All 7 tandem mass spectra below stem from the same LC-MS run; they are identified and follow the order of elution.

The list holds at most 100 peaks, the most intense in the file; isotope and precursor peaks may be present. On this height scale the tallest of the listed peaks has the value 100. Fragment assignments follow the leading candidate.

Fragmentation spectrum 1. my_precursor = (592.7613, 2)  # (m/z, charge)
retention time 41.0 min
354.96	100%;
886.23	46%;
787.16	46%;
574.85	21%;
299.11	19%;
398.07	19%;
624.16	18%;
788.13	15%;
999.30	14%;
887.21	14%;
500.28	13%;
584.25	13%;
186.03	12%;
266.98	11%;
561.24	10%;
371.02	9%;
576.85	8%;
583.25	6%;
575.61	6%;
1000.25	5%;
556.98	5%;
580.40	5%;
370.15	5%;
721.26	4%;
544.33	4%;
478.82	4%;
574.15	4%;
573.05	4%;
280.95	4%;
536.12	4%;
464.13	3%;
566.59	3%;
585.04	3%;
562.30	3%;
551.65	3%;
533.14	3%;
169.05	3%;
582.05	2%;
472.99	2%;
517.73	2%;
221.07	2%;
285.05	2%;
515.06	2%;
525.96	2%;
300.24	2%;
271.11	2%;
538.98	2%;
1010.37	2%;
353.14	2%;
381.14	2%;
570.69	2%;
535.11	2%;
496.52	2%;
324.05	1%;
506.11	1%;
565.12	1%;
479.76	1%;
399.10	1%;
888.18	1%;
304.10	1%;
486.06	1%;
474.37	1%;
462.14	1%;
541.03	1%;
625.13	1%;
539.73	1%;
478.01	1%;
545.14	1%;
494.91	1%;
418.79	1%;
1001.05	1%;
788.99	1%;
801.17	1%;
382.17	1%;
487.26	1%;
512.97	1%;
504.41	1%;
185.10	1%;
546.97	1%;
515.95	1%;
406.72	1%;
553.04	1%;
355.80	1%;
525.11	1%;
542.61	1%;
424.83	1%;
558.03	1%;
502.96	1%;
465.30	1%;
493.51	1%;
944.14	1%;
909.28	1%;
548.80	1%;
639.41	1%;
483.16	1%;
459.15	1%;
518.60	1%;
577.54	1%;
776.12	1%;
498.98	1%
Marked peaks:
y3 +C[Carbamidomethyl]ER: 464.13
y4 +C[Carbamidomethyl]: 624.16
y5 +Y: 787.16
y6 +V: 886.23
y7 +I: 999.30
y7++: 500.28
b2 +GQ: 186.03
b3 +I: 299.11
b4 +V: 398.07
b5 +Y: 561.24
b6 +C[Carbamidomethyl]: 721.26
b2-NH3: 169.05
b5-NH3: 544.33
a4: 370.15
b4 iso1: 399.10
y3 iso1: 465.30
b5-NH3 iso1: 545.14
b5 iso1: 562.30
y4 iso1: 625.13
y5 iso1: 788.13
y6 iso1: 887.21
y7 iso1: 1000.25
Peptide: GQIVYC[Carbamidomethyl]C[Carbamidomethyl]ER
Probability correct: 99%
Not ruled out: none

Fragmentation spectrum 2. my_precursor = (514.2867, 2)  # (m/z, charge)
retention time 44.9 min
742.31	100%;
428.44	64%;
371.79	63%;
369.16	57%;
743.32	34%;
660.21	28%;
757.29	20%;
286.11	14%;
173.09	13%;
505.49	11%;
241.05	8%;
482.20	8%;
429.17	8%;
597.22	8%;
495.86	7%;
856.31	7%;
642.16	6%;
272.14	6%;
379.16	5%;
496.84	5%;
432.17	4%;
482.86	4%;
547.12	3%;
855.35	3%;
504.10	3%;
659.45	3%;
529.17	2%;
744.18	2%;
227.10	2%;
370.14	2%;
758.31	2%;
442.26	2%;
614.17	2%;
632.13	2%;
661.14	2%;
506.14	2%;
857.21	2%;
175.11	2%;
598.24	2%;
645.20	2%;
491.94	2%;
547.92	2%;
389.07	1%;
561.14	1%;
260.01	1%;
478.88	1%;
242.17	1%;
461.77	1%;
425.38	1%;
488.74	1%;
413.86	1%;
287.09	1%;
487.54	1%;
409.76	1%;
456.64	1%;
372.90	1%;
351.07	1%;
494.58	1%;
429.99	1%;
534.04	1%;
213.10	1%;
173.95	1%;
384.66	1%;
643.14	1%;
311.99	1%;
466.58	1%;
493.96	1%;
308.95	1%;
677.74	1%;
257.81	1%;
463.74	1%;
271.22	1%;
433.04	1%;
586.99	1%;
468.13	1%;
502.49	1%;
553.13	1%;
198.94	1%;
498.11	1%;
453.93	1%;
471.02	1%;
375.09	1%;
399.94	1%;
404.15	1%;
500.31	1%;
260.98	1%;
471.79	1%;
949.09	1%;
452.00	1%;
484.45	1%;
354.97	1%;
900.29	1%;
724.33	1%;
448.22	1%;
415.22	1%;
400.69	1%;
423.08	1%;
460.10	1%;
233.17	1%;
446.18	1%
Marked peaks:
y3 +GHR: 369.16
y4 +I: 482.20
y6 +PY: 742.31
y6++: 371.79
y7 +I: 855.35
y7++: 428.44
b2 +TA: 173.09
b3 +I: 286.11
b6 +PYI: 659.45
b5-NH3: 529.17
prec-H2O++: 505.49
y3 iso1: 370.14
y6 iso1: 743.32
Peptide: TAIPYIGHR
Probability correct: 99%
Not ruled out: none

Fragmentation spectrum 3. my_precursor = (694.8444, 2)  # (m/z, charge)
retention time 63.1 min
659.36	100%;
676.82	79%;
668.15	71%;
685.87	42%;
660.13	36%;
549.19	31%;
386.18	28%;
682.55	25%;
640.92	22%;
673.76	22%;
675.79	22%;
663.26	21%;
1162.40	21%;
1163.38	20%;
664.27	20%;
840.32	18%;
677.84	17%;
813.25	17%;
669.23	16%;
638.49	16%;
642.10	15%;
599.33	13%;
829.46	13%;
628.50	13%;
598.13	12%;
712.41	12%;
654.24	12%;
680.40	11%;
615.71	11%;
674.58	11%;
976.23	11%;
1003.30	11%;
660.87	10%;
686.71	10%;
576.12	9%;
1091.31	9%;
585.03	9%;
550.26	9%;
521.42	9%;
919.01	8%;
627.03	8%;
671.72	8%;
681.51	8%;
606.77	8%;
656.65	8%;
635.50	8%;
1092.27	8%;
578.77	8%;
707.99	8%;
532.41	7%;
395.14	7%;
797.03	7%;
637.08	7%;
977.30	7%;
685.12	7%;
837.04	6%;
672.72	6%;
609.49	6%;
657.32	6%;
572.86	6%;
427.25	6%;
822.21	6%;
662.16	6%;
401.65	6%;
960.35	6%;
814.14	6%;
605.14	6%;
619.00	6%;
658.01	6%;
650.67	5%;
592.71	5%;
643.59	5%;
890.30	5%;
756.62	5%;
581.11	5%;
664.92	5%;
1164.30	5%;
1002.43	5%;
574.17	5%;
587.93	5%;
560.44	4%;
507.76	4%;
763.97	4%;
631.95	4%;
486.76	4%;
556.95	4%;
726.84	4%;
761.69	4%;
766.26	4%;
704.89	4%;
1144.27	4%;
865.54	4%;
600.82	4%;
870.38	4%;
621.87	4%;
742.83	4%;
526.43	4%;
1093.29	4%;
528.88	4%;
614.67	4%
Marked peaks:
y3 +PNR: 386.18
y4 +Y: 549.19
y5 +Y: 712.41
y8 +EYS: 1091.31
y9 +A: 1162.40
y10++ +L: 638.49
b4: 427.25
b7 +YSY: 840.32
b8 +Y: 1003.30
prec-H2O++: 685.87
y4 iso1: 550.26
y8 iso1: 1092.27
Peptide: ILAEYSYYPNR
Probability correct: 98%
Not ruled out: none

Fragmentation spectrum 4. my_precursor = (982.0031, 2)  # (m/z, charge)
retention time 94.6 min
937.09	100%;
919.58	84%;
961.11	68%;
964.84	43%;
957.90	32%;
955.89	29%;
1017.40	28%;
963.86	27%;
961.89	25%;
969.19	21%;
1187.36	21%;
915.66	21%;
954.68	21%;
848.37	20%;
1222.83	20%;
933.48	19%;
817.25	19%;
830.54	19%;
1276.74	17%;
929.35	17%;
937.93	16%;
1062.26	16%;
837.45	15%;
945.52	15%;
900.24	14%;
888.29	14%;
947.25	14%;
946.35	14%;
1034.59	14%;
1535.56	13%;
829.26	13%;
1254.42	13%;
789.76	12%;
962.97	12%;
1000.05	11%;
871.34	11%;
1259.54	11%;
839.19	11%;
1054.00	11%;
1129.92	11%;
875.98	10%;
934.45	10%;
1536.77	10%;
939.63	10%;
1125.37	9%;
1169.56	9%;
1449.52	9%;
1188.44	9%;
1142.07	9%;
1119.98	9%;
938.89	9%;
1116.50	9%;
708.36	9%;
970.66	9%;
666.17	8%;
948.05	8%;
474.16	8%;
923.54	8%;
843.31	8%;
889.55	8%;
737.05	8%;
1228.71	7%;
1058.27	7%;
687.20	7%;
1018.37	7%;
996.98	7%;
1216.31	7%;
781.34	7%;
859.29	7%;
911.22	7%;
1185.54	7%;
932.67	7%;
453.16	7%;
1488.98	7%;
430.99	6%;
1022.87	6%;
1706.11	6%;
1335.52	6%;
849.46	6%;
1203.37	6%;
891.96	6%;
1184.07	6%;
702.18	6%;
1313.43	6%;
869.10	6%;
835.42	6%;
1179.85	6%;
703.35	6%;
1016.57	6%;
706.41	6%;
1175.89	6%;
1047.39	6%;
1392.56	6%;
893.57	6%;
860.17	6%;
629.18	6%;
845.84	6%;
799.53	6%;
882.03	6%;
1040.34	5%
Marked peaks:
y4: 474.16
y6 +LD: 702.18
y7 +D: 817.25
y8 +A: 888.29
y9 +E: 1017.40
y10 +V: 1116.50
y11 +A: 1187.36
y14 +SNF: 1535.56
y16++ +NL: 882.03
b6: 629.18
y8-NH3: 871.34
y11-H2O: 1169.56
b8-H2O: 829.26
b9-NH3: 929.35
b10-NH3: 1058.27
a10: 1047.39
y9 iso1: 1018.37
y11 iso1: 1188.44
Peptide: ISNLSNFAVEADLDDLVK
Probability correct: 90%
Not ruled out: none

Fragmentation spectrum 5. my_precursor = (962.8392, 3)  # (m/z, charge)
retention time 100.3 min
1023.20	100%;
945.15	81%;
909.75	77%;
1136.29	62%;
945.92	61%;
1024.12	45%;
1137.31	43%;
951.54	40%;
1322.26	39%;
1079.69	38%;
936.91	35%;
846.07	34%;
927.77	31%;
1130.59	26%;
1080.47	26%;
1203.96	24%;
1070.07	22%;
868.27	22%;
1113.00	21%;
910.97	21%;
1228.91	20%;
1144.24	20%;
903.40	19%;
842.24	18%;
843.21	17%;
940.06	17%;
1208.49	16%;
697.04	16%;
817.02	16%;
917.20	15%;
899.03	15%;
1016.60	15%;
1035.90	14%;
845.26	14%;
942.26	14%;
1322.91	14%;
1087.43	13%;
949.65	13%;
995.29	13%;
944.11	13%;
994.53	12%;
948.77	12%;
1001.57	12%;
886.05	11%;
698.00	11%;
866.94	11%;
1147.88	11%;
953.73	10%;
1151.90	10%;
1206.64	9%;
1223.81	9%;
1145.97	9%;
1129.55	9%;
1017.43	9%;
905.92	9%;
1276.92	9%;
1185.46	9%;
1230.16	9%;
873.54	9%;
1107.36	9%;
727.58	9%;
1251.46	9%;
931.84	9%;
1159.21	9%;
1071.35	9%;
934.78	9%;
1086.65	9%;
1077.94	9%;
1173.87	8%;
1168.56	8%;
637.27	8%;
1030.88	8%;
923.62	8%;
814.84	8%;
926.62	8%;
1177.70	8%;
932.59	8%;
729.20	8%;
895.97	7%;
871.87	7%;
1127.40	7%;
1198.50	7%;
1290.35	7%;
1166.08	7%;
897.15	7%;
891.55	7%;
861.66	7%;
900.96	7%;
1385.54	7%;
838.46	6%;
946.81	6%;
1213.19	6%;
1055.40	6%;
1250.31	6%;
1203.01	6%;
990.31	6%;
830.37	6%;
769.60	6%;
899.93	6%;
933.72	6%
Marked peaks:
y14++: 817.02
y17++ +GAG: 909.75
y18++ +A: 945.15
y19++ +V: 994.53
y20++ +G: 1023.20
y21++ +I: 1079.69
y22++ +I: 1136.29
y26++: 1322.26
Peptide: GWGESVIIGVAGAGEEISTRPFQLVTGR
Probability correct: 90%
Not ruled out: none

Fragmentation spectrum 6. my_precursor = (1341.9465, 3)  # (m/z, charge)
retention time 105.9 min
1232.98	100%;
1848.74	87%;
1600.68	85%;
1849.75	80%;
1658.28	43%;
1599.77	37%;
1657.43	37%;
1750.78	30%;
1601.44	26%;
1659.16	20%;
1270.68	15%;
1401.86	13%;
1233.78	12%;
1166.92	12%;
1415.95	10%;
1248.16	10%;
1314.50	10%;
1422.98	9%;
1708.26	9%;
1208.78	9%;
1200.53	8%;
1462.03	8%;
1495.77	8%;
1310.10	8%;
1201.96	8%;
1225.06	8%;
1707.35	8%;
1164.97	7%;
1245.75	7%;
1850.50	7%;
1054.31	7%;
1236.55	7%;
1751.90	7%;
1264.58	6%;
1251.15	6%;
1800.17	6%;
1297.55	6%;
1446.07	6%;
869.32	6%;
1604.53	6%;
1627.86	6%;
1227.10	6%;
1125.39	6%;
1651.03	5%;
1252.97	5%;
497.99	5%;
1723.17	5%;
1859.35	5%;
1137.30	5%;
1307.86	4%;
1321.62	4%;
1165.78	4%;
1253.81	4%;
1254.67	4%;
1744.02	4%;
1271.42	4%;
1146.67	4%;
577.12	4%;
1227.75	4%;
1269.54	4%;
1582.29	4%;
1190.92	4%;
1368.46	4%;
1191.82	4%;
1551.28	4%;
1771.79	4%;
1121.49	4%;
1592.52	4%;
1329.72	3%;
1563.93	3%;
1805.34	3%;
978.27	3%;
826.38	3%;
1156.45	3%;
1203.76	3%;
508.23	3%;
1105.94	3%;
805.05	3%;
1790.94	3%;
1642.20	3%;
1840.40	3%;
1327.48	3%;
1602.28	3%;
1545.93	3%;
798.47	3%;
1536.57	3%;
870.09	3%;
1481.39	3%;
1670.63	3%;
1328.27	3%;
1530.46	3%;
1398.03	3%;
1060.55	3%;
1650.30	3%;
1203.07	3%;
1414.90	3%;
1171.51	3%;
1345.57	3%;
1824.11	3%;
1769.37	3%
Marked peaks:
y10: 1269.54
y19++: 1164.97
y22++ +EVA: 1314.50
y26++: 1551.28
y27++ +P: 1599.77
y28++ +D: 1657.43
y32++: 1848.74
y32+++: 1232.98
y33+++ +I: 1270.68
b8: 826.38
b5-NH3: 508.23
y20++ or y31+++: 1200.53
y25-H2O++ or b26-H2O++: 1462.03
Peptide: QSIPVSVDPC[Carbamidomethyl]IEAEVAPIEYSFHEGWMFC[Carbamidomethyl]LGNGER
Probability correct: 90%
Not ruled out: none

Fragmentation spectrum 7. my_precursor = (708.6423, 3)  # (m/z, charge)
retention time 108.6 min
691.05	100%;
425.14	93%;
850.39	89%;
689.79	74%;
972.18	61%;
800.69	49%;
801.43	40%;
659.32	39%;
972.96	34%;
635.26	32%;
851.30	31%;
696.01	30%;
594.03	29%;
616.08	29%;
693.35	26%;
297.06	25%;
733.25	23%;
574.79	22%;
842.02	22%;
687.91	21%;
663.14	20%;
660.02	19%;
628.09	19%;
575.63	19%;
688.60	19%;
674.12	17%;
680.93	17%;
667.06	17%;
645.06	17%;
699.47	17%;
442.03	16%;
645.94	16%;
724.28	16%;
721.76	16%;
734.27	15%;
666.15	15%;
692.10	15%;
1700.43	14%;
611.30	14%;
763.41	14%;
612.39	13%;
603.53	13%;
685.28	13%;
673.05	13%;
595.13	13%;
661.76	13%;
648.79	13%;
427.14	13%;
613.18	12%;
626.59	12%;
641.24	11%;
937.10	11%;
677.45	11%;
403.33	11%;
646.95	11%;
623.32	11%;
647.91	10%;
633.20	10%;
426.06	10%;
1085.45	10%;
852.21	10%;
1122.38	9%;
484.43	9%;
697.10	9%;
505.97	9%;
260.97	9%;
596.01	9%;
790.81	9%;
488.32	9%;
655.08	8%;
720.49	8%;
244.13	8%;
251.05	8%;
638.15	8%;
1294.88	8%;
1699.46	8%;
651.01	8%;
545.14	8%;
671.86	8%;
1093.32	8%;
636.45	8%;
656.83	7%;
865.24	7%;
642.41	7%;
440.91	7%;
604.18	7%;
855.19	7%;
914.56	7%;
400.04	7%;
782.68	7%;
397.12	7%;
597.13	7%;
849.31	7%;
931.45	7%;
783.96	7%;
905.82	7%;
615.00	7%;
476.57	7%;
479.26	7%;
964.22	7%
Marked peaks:
y2 +DY: 297.06
y3 +K: 425.14
y6 +EAV: 724.28
y7 +M: 855.19
y11++: 660.02
y12++ +F: 733.25
y13++ +N: 790.81
y16++ +PQG: 931.45
b4: 488.32
b5 +G: 545.14
b6 +N: 659.32
b10: 1122.38
b11++ +F: 635.26
b14++ +MEA: 800.69
b15 +V: 1699.46
b15++: 850.39
b16++ +K: 914.56
b17++ +D: 972.18
b6-H2O: 641.24
y3 iso1: 426.06
Peptide: FDPQGNFMANFMEAVKDY
Probability correct: 99%
Not ruled out: none

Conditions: Organism(s): Pieris rapae rapae. Sperm from ejaculatory duct separated by panning in PBS with protease inhibitor, pelleted; tryptic peptides on 50 cm PepMap C18, 240 min gradient, Orbitrap Fusion Lumos DDA positive mode, CID MS2; label-free quantification in Proteome Discoverer 2.4. Recorded for this sample: health: wild-caught adult male. The enzyme used for digestion was trypsin. Note that the data were acquired on Orbitrap Fusion Lumos with CID fragmentation. Expect fragment mass errors of up to 0.5 m/z.